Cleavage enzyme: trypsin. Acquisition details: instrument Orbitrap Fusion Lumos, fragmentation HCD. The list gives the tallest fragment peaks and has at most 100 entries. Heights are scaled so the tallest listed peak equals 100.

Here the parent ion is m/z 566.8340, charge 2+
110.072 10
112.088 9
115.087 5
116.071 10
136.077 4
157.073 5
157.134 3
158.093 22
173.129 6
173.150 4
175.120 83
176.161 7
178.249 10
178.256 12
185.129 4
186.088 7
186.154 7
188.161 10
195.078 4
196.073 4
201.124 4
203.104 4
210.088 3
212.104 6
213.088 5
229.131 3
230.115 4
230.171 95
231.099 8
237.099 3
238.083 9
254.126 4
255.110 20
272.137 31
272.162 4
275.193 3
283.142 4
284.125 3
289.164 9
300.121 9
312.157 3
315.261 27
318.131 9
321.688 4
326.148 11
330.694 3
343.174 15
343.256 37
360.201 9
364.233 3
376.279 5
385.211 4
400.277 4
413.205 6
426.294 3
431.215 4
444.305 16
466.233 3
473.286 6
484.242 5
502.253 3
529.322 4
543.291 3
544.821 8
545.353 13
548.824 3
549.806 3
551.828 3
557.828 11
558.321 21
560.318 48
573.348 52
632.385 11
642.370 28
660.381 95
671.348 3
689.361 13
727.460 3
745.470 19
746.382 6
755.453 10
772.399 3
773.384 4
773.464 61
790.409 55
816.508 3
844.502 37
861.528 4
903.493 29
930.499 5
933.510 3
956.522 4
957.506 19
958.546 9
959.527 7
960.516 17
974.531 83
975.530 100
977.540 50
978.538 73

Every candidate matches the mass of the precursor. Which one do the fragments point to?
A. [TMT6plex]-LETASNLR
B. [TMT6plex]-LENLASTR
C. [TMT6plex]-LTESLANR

Option C. Matched b and y ions: 6 for A, 4 for B and 14 for C.

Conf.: very strong
Explained peaks:
175.120	y1
289.164	y2
360.201	y3
473.286	y4
560.318	y5
689.361	y6
790.409	y7
343.256	b1
444.305	b2
573.348	b3
660.381	b4
773.464	b5
844.502	b6
958.546	b7
158.093	y1-NH3
272.137	y2-NH3
343.174	y3-NH3
543.291	y5-NH3
671.348	y6-H2O
772.399	y7-H2O
773.384	y7-NH3
426.294	b2-H2O
642.370	b4-H2O
755.453	b5-H2O
315.261	a1
545.353	a3
632.385	a4
745.470	a5
816.508	a6
557.828	precursor-H2O++
558.321	precursor-NH3++
157.134	internal-LA-CO
173.129	internal-SL-CO
185.129	internal-LA
186.088	internal-AN
201.124	internal-SL
203.104	internal-TE-CO
213.088	internal-TE-H2O
231.099	internal-TE
272.162	internal-SLA
300.121	internal-TES-H2O
318.131	internal-TES
431.215	internal-TESL
112.088	imm(R-NH3)
230.171	cleaved tag